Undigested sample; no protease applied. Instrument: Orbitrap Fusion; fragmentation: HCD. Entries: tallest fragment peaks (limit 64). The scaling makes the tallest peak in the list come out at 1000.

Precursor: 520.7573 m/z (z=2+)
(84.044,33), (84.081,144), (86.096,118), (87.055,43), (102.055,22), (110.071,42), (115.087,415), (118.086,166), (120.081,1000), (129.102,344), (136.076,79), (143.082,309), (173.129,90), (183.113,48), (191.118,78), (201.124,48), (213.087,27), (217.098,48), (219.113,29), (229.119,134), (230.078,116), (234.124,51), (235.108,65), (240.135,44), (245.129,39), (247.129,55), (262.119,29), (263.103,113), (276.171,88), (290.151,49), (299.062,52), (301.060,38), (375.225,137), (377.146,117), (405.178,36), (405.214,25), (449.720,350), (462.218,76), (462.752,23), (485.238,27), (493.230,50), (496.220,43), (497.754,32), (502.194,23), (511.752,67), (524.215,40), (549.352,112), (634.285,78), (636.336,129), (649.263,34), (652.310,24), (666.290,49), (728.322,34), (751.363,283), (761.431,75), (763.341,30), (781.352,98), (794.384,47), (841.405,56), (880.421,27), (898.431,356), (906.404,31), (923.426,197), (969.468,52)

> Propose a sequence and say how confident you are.
AAFDNFKEV
Confidence: almost certain

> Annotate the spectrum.
120.081 [imm F] | 115.087 [a2+] | 898.431 [y7+] | 449.720 [y7++] | 143.082 [b2+] | 751.363 [y6+] | 923.426 [b8+] | 118.086 [y1+] | 84.081 [imm K-NH3] | 375.225 [y3+] | 229.119 [y2-H2O+] | 636.336 [y5+] | 377.146 [FDN internal] | 230.078 [DN internal] | 263.103 [FD internal] | 276.171 [FK internal] | 191.118 [AF-CO internal] | 462.218 [b8++] | 511.752 [precursor-H2O++] | 235.108 [FD-CO internal] | 247.129 [y2+] | 969.468 [y8+] | 234.124 [NF-CO internal] | 666.290 [b6+] | 290.151 [b3+] | 794.384 [b7+] | 87.055 [imm N] | 524.215 [FDNF internal] | 405.178 [b4+] | 649.263 [b6-NH3+] | 84.044 [imm E-H2O] | 906.404 [b8-NH3+] | 219.113 [AF internal] | 262.119 [NF internal] | 880.421 [y7-H2O+] | 485.238 [y8++] | 405.214 [FKE internal] | 502.194 [b5-NH3+] | 102.055 [imm E]

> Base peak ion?
mz=120.081; ion=imm F; description=the immonium ion of phenylalanine

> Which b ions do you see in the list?
b2, b3, b4, b6, b7 and b8.

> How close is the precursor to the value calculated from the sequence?
The calculated m/z is 520.7560, so the error is +2.5 ppm.

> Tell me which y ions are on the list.
y1, y2, y3, y5, y6, y7 and y8.